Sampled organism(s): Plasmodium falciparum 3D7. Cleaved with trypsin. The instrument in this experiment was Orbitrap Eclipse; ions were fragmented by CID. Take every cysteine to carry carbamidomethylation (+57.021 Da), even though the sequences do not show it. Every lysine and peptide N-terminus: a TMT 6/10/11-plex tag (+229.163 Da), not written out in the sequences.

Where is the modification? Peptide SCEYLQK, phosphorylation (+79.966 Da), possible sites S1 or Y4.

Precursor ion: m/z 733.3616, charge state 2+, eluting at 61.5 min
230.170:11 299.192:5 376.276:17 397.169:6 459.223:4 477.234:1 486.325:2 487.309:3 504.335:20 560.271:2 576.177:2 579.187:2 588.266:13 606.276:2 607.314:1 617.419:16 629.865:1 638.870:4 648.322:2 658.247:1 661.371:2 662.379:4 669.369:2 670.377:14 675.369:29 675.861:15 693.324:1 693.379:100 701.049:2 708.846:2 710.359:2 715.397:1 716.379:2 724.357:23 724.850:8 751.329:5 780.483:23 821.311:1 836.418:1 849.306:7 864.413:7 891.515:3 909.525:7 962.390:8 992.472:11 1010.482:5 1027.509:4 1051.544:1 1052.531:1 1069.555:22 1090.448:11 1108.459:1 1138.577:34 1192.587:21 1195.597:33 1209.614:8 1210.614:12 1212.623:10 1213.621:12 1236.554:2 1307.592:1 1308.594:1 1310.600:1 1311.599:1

The modification is on S1: S[Phospho]CEYLQK. Putting the modification on S1 matches y4+ at 780.483, y5+ at 909.525 and y6+ at 1069.555; putting it on Y4 does not.

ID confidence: 99%
Peak assignments: 376.28 is y1+; 504.34 is y2+; 617.42 is y3+; 780.48 is y4+; 909.53 is y5+; 1069.56 is y6+; 397.17 is b1+; 849.31 is b4+; 962.39 is b5+; 1090.45 is b6+; 486.33 is y2-H2O+; 487.31 is y2-NH3+; 891.52 is y5-H2O+; 1051.54 is y6-H2O+; 1052.53 is y6-NH3+; 459.22 is b2-H3PO4+; 588.27 is b3-H3PO4+; 751.33 is b4-H3PO4+; 864.41 is b5-H3PO4+; 992.47 is b6-H3PO4+; 658.25 is a3+; 821.31 is a4+; 724.36 is precursor-H2O++; 724.85 is precursor-NH3++; 230.17 is cleaved tag